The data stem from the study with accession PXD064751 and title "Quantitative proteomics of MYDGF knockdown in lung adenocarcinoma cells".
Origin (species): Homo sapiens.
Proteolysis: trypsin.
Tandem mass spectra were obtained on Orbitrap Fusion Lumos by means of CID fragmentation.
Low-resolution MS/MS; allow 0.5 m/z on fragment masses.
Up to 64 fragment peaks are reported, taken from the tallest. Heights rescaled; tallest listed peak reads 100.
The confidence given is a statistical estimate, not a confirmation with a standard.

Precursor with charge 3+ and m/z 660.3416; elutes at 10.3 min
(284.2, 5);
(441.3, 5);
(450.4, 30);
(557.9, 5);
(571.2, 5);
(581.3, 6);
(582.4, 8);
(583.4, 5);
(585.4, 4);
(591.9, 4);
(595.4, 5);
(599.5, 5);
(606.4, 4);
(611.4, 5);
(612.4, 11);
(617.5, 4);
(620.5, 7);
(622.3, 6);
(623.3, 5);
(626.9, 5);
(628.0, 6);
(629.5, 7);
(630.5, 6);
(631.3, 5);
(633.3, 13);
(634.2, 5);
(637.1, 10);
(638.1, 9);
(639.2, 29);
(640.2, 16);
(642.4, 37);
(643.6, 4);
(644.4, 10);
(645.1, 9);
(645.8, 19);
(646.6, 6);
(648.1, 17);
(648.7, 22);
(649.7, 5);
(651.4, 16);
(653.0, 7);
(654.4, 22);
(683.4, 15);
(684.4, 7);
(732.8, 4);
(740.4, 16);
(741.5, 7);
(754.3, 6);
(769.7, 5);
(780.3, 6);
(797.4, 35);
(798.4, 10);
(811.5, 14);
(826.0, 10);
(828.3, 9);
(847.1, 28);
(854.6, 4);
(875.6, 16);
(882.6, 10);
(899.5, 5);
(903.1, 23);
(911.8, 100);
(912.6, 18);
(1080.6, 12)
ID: (tmt)-GPGGNAGGPGEAGATGGRGPR, probability 99%
PTMs: a TMT 6/10/11-plex tag on the N-terminus; Chemical formula: C77[13C]4H132N29[15N]O28; Calculated mass: 1977.9932 Da; Precursor error: +4.9 ppm; Share of listed intensity explained: 38%; Observed mass: 1978.003 Da; Peptide ends: one end was not made by the enzyme; Residues the ladder does not order: P2-N5, P9-E11, G13-T15, G16-R18
Fragment ions: 599.5 [y6+], 828.3 [y9+], 899.5 [y10+], 450.4 [y10++], 591.9 [y13++], 620.5 [y14++], 648.7 [y15++], 847.1 [y20++], 612.4 [b5+], 683.4 [b6+], 740.4 [b7+], 797.4 [b8+], 1080.6 [b11+], 826.0 [b18++], 854.6 [b19++], 903.1 [b20++], 581.3 [y6-H2O+], 582.4 [y6-NH3+], 811.5 [y9-NH3+], 595.4 [b5-NH3+], 654.4 [parent-H2O+++]